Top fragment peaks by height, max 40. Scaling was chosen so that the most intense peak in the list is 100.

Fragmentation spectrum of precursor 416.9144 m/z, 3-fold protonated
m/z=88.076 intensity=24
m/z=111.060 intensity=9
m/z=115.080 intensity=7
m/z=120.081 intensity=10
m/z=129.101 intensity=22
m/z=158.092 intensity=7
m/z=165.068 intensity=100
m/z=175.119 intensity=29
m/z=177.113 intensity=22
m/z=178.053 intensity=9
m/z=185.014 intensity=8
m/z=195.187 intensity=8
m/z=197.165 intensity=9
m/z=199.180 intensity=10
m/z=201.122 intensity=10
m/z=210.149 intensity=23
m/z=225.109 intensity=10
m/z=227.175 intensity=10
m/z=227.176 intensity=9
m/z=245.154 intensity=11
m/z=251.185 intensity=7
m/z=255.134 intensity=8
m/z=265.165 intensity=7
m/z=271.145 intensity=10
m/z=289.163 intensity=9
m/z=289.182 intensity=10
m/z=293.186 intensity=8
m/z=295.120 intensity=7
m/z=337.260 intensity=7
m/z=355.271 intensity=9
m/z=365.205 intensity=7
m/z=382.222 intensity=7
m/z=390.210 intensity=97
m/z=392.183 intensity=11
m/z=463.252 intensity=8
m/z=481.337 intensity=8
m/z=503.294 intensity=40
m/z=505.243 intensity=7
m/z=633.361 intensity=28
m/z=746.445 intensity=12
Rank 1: KLLYDLITNR
Match confidence: firm, 99%
Runners-up: nothing close
PTMs: none; Elemental formula: C57H97N15O16; Bonds covered: 6 of 9; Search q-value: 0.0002; Measured neutral mass: 1247.721 Da; Order taken from the database: K1-L3, Y4-D5
Fragment matches: y1 = 175.119; y2 = 289.163; y3 = 390.210; y4 = 503.294; b3 = 355.271; b5 = 633.361; b6 = 746.445; y1-NH3 = 158.092; b3-H2O = 337.260; int. LYD = 392.183

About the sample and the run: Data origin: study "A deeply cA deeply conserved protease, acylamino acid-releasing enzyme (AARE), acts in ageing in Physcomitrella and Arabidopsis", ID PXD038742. Recorded for this sample: organism: Physcomitrella patens. Protease used: trypsin. Instrument | Q Exactive.